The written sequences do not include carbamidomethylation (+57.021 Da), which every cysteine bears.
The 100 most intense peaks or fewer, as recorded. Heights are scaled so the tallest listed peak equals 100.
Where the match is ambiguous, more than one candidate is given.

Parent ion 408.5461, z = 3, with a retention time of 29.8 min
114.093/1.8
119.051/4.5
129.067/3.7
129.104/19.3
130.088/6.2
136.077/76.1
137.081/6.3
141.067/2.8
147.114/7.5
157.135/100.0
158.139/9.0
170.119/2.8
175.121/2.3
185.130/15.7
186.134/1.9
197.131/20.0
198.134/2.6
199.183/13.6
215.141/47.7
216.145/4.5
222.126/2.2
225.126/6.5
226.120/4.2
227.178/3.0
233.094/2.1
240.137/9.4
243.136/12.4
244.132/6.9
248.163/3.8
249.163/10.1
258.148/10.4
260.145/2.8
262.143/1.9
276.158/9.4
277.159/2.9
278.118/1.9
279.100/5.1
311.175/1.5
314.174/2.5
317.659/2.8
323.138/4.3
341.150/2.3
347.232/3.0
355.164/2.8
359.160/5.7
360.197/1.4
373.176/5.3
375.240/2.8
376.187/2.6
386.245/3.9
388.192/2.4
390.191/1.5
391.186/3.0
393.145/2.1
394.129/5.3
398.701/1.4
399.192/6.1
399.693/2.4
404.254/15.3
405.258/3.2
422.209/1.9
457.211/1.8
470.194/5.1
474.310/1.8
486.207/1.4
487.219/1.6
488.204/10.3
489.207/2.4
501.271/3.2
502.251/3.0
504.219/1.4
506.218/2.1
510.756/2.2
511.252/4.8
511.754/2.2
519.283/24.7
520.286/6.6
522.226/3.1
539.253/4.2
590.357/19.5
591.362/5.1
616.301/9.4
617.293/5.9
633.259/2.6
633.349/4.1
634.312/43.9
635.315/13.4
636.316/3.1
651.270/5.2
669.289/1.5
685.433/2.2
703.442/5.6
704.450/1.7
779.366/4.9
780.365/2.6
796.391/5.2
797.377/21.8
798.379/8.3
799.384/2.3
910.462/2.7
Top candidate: AIELYN[Deamidated]DKEK, secure, 99%
Modifications: deamidation on N6 | Calculated monoisotopic mass: 1222.6081 Da | Observed mass: 1222.616 Da | Residues whose order the peaks leave open: A1-I2
Annotation:
157.14 a2+
136.08 imm Y
215.14 int(IE-CO)
634.31 y5+
519.28 y4+
797.38 y6+
129.10 y1-H2O+
185.13 b2+
404.25 y3+
635.32 y5+ 13C
243.14 int(IE)
258.15 y2-H2O+
488.20 int(N[Deamidated]DKE)
249.16 int(LY-CO)
276.16 y2+
616.30 y5-H2O+
158.14 a2+ 13C
798.38 y6+ 13C
147.11 y1+
244.13 int(DK)
520.29 y4+ 13C
225.13 int(IE-H2O)
137.08 imm Y 13C
130.09 y1-NH3+
399.19 y6++
359.16 int(N[Deamidated]DK)
394.13 int(YN[Deamidated]D)
373.18 int(DKE)
279.10 int(YN[Deamidated])
779.37 y6-H2O+
511.25 y8-H2O++
216.15 int(IE-CO) 13C
386.25 y3-H2O+
501.27 y4-H2O+
405.26 y3+ 13C
522.23 int(YN[Deamidated]DK)
636.32 y5+ 13C2
277.16 int(LY)
260.15 y4++
355.16 int(DKE-H2O)
317.66 y5++
910.46 y7+
780.37 y6-H2O+ 13C
314.17 b3+
489.21 int(N[Deamidated]DKE) 13C
399.69 y6++ 13C
799.38 y6+ 13C2
511.75 y8-H2O++ 13C
186.13 b2+ 13C
390.19 y6-H2O++

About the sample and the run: Sample organism: Homo sapiens. The protease used was trypsin. The technique used to fragment the peptides was HCD.